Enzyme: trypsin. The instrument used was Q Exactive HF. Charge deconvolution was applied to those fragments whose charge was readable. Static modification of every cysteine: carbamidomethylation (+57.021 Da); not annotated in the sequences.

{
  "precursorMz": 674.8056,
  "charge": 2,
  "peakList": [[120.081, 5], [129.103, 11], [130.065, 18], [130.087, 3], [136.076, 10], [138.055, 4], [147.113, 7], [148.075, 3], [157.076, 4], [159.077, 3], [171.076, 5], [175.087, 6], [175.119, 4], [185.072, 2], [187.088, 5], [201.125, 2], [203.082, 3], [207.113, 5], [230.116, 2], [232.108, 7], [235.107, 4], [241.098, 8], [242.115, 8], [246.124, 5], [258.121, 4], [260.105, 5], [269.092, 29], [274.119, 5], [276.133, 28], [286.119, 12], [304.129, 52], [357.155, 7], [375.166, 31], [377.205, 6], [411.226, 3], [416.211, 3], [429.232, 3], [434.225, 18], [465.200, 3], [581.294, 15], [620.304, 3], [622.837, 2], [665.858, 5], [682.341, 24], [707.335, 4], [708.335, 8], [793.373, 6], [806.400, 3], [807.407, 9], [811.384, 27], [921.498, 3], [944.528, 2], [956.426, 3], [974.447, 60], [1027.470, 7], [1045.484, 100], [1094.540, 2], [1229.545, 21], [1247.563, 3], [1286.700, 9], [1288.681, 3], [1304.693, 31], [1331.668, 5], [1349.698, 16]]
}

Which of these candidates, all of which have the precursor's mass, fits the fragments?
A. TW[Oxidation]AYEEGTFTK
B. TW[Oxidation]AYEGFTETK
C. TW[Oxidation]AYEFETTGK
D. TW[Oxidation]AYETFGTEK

Best fit: D
Matched fragment ions of the b and y series: 8 for A, 9 for B, 8 for C and 11 for D.

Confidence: high
Labelled peaks:
ion	m/z
imm. F	120.081
y1-H2O	129.103
y1-NH3	130.087
imm. Y	136.076
y1	147.113
int(GT)	159.077
int(AY-CO)	207.113
int(AY)	235.107
int(W[Oxidation]A-CO)	246.124
int(W[Oxidation]A)	274.119
a2	276.133
b2-H2O	286.119
b2	304.129
b3-H2O	357.155
b3	375.166
y3	377.205
y4-H2O	416.211
y4	434.225
int(AYET)	465.200
y5	581.294
y6	682.341
y7-H2O	793.373
y7	811.384
y8	974.447
y9-H2O	1027.470
y9	1045.484
y10-H2O	1229.545
y10	1247.563